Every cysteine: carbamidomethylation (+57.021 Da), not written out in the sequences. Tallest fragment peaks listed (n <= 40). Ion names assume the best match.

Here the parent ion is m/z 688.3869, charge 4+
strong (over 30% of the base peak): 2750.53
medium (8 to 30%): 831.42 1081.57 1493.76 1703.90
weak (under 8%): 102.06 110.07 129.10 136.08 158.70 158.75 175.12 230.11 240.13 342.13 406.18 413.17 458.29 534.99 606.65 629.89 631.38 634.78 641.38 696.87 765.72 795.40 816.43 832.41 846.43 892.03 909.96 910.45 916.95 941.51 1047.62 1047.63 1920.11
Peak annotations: y1 (175.12) | y8 (831.42) | y16 (1493.76) | y18 (1703.90) | y19 3+ (606.65) | b9 (1047.63) | b18 2+ (892.03) | b19 (1920.11) | b8-H2O 2+ (458.29) | precursor (2750.53) | int. TGA (230.11) | immonium E (102.06) | immonium H (110.07)
Likeliest peptide: LRLPPEKVNPLGGAVALGHPLGCTGAR (about even, 60%)

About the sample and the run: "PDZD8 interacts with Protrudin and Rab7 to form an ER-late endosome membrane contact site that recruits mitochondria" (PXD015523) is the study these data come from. In terms of species, the sample is from Homo sapiens. The protein sample was treated with trypsin for digestion. Acquisition instrument: Q Exactive Plus. Note that fragments of known charge are reported as if singly charged.